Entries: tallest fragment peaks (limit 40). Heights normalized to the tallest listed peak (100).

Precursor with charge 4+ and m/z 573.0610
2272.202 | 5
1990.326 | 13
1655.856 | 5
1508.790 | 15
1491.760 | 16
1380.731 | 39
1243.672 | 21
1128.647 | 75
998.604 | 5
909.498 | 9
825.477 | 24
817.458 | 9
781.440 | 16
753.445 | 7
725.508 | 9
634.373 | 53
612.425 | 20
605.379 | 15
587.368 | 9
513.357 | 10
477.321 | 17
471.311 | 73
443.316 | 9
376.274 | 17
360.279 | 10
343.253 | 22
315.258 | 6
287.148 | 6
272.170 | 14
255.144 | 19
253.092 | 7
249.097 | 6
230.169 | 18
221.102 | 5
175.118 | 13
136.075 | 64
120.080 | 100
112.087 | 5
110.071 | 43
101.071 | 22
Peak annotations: y1 +R at 175.12, y2 +P at 272.17, y7 at 825.48, y9 +FR at 1128.65, y10 +D at 1243.67, y11 +H at 1380.73, y12 +Q at 1508.79, y13 +F at 1655.86, b1 +[TMT6plex]-L at 343.25, b2 +Q at 471.31, b3 +Y at 634.37, b4 +F at 781.44, b5 +Q at 909.50, y2-17 at 255.14, y12-17 at 1491.76, a1 at 315.26, a2 at 443.32, a4 at 753.45, int. HD at 253.09, imm Q at 101.07, imm H at 110.07, imm R-17 at 112.09, imm F at 120.08, imm Y at 136.08, cleaved tag at 230.17
Top hit: [TMT6plex]-LQYFQHDFRPTELLPR
Reliability: 99%
Formula: C104[13C]4H162N27[15N]O27; Calculated monoisotopic mass: 2288.2269 Da; Precursor error: -5.2 ppm; Bonds covered: 10 of 15; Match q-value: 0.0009; Residues the ladder does not order: F8-R9, P10-L14

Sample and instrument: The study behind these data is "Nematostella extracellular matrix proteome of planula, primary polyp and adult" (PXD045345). Taxonomy: Nematostella vectensis. Proteins were digested with trypsin. Acquisition instrument: Q Exactive.